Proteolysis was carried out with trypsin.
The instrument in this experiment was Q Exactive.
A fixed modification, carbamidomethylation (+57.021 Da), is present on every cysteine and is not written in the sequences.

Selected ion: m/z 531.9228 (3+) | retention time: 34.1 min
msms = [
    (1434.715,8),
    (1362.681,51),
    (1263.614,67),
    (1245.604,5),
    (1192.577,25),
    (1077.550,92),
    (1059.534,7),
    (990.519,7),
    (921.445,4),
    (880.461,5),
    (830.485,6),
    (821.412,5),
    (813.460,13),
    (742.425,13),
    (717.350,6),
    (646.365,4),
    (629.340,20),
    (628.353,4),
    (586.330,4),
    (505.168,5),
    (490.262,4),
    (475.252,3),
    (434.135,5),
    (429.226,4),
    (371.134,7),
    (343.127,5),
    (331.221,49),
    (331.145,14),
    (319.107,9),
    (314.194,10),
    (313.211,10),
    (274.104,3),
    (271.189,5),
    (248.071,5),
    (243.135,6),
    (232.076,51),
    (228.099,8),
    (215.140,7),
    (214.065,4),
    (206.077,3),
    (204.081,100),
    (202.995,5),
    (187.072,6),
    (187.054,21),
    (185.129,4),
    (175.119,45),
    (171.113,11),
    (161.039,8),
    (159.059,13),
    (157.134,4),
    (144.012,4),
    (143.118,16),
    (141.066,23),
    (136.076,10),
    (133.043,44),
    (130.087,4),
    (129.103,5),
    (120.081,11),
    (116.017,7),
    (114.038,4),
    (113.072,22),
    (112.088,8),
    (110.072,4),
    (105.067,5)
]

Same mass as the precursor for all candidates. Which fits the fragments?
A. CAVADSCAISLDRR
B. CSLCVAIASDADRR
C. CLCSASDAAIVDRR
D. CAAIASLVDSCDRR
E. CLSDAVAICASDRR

A.

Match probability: 99%
Annotated peaks: 112.088: imm. R-NH3 | 133.043: a1 | 143.118: internal AV-CO | 157.134: internal AI-CO | 171.113: internal AV | 175.119: y1 | 185.129: internal AI | 187.072: internal AD | 204.081: a2 | 214.065: b2-H2O | 232.076: b2 | 248.071: internal SC | 274.104: internal ADS | 313.211: y2-H2O | 314.194: y2-NH3 | 319.107: internal SCA | 331.145: b3 | 331.221: y2 | 429.226: y3-NH3 | 434.135: internal ADSC | 628.353: y5-H2O | 629.340: y5-NH3 | 646.365: y5 | 742.425: y6-NH3 | 813.460: y7-NH3 | 830.485: y7 | 990.519: y8 | 1059.534: y9-H2O | 1077.550: y9 | 1192.577: y10 | 1245.604: y11-H2O | 1263.614: y11 | 1362.681: y12